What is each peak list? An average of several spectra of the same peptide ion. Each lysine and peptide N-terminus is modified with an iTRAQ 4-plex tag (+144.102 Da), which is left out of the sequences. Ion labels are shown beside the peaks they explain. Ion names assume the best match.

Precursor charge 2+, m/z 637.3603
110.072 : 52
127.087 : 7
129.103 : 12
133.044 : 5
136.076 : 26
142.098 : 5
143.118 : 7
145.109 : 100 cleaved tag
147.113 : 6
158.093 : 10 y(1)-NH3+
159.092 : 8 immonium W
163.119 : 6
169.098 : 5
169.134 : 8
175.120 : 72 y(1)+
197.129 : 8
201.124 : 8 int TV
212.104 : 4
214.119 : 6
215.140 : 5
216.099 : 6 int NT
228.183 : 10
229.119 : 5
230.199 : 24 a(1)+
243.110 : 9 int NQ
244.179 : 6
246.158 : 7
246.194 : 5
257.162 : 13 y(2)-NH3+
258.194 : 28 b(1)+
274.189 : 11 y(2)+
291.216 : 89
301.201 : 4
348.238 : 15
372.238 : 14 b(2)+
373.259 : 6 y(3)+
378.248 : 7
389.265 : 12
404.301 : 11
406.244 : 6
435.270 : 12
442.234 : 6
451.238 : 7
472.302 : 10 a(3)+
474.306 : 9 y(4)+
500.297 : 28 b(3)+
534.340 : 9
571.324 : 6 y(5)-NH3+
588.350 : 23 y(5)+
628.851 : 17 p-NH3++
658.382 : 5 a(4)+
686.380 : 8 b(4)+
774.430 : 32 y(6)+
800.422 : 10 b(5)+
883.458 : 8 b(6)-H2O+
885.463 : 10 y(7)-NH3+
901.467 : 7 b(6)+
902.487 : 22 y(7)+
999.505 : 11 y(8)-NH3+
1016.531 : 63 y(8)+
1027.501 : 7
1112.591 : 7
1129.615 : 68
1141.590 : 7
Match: LNQWNTVVR (prob. 99%)
Mods: only the fixed ones; Molecular formula: C54[13C]3H92N17[15N]O15; Species: Plasmodium falciparum

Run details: Species sampled: Plasmodium falciparum. MS/MS fragmentation: HCD.